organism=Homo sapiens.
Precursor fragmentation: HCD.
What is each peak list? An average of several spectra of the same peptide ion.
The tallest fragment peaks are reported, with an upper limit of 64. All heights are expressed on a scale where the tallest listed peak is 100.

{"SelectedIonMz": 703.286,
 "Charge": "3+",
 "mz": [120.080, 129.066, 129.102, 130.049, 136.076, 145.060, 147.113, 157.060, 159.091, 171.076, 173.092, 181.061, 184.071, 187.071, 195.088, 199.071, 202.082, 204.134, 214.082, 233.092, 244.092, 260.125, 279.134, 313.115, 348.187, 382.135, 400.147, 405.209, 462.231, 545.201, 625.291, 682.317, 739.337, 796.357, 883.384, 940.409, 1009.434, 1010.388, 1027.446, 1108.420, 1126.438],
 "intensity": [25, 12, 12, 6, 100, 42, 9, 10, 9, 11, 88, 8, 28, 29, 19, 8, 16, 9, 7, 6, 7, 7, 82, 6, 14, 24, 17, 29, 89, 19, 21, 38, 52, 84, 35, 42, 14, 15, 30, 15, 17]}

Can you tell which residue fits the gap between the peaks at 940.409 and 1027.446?
Spacing 87.037 -> serine (S), residue mass 87.032.

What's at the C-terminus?
It is lysine (K).

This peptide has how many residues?
A total of 25 residues.

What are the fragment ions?
y1 +K 147.113
y2 +G 204.134
y4 +GS 348.187
y5 +G 405.209
y6 +G 462.231
y7 +Y 625.291
y8 +G 682.317
y9 +G 739.337
y10 +G 796.357
y11 +S 883.384
y12 +G 940.409
y13 +S 1027.446
y1-H2O 129.102
y13-H2O 1009.434
b2-H2O 199.071
b4-H2O 313.115
b5-H2O 400.147
internal SG 145.060
internal SGG-H2O 184.071
internal GE 187.071
internal SGG 202.082
internal GGE 244.092
imm(Y) 136.076

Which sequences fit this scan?
ESGGSYGGGEEASGSGGGYGGGSGK
Probability correct: 99%
Close rivals: n/a